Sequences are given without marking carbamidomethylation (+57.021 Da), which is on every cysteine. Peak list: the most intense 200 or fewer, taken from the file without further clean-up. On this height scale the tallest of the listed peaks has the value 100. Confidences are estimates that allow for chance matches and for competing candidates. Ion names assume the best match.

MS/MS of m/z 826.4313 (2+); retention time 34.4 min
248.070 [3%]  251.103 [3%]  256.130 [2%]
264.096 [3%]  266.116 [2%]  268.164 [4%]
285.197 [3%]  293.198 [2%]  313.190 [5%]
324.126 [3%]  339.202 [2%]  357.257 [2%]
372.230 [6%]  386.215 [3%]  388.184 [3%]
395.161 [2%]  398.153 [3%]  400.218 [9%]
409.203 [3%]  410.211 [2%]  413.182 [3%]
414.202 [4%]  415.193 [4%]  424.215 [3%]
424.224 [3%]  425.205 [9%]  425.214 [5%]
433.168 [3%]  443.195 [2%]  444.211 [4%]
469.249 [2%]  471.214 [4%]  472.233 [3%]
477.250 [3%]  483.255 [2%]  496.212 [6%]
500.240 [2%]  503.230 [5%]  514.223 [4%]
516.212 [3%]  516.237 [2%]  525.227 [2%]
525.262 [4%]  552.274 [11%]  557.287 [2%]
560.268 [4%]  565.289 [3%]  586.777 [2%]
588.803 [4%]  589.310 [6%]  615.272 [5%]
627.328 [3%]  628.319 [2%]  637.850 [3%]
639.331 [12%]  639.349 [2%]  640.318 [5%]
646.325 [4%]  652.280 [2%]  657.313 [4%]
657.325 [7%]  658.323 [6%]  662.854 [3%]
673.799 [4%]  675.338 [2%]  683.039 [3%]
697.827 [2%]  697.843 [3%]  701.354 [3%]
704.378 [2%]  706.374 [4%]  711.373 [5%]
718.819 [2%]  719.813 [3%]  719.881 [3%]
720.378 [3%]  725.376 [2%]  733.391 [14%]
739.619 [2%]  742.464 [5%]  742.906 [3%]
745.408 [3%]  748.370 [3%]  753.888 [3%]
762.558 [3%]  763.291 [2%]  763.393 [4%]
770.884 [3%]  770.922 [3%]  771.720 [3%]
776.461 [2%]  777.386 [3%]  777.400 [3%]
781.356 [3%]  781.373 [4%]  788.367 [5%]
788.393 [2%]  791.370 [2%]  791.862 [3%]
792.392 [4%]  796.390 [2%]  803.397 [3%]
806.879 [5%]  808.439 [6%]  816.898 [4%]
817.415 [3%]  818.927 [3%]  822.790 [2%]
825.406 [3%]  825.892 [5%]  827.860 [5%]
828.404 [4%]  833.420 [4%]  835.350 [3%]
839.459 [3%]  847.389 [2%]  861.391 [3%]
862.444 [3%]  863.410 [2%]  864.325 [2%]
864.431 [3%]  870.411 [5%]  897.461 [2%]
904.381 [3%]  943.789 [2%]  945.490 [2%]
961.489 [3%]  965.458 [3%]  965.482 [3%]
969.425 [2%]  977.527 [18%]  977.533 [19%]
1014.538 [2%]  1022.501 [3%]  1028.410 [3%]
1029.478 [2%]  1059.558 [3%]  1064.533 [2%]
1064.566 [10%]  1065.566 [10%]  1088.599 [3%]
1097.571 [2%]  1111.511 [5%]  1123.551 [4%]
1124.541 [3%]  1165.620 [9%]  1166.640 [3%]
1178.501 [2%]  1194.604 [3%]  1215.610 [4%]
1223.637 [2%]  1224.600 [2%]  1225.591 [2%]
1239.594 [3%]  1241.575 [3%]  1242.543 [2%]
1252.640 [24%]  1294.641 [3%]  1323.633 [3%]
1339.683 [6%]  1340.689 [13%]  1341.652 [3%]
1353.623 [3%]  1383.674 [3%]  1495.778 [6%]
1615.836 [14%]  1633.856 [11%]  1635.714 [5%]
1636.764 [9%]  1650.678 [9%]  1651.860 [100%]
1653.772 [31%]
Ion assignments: 313.190 (b4+) | 400.218 (b5+) | 425.205 (y3+) | 469.249 (b6-H2O+) | 639.331 (y5+) | 657.325 (b8-H2O+) | 675.338 (b8+) | 711.373 (y13-NH3++) | 719.881 (y13++) | 720.378 (y13++ iso1) | 817.415 (precursor-H2O++) | 977.533 (y8+) | 1064.566 (y9+) | 1065.566 (y9+ iso1) | 1097.571 (b12-NH3+) | 1165.620 (y10+) | 1252.640 (y11+) | 1339.683 (y12+) | 1495.778 (y14+) | 1651.860 (precursor+)
Possible peptides:
* VGGVSSTSPIQTIDYK 99%
Mods: none
Elemental formula: C72H118N18O26
Theoretical neutral mass: 1650.8465 Da
Bond coverage: 9 of 15
Neutral mass: 1650.848 Da
Residues the ladder does not order: V1-G2, P9-Q11, T12-I13, D14-K16

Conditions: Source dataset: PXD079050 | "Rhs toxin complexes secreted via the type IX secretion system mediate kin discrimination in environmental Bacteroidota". Biological source: Chryseobacterium nematophagum. Sample conditions: material: culture supernatant (secreted proteins); genotype: wild type; time: overnight culture; extract: TCA precipitation. Digested with trypsin. Instrument for these spectra: timsTOF HT.